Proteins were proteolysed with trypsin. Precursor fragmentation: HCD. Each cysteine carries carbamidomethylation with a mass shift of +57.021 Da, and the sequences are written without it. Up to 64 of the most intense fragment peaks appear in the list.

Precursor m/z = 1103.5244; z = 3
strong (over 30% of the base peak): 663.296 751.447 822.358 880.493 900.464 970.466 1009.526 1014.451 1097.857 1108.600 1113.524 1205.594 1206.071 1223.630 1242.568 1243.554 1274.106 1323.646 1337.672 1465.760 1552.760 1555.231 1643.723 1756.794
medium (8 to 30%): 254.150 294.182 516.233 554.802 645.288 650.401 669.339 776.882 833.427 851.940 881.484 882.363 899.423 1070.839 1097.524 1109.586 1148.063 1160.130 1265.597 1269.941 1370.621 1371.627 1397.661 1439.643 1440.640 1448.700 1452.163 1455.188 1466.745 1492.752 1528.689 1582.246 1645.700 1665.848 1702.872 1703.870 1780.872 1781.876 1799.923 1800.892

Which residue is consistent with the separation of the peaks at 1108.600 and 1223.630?
For a gap of 115.030, the match is aspartate (D), with residue mass 115.027.

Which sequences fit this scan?
* VTAEDFVHDVEQSADISQNDVEETSRIFK (prob. 0.99)

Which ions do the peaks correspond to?
- 254.150: b3-H2O
- 294.182: y2
- 516.233: b5
- 554.802: y9++
- 645.288: b6-H2O
- 650.401: y5
- 663.296: b6
- 669.339: y11++
- 751.447: y6
- 776.882: y13++
- 822.358: b15++
- 833.427: y14++
- 880.493: y7
- 899.423: b8
- 1009.526: y8
- 1014.451: b9
- 1097.524: precursor-H2O+++
- 1097.857: precursor-NH3+++
- 1108.600: y9
- 1113.524: b10
- 1148.063: y20++
- 1223.630: y10
- 1242.568: b11
- 1265.597: y22-NH3++
- 1274.106: y22++
- 1323.646: y23++
- 1337.672: y11
- 1370.621: b12
- 1371.627: b12 isotope
- 1439.643: b13-H2O
- 1440.640: b13-NH3
- 1448.700: y12-NH3
- 1528.689: b14
- 1552.760: y13
- 1643.723: b15
- 1665.848: y14
- 1756.794: b16
- 1780.872: y15
- 1781.876: y15 isotope

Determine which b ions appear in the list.
b5, b6, b8, b9, b10, b11, b12, b14, b15 and b16.

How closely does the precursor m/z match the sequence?
The theoretical value, m/z 1103.5233, yields a relative error of +1.0 ppm.

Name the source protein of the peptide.
Zinc finger protein 462 (ZNF462, Q96JM2), residues 1543 to 1571.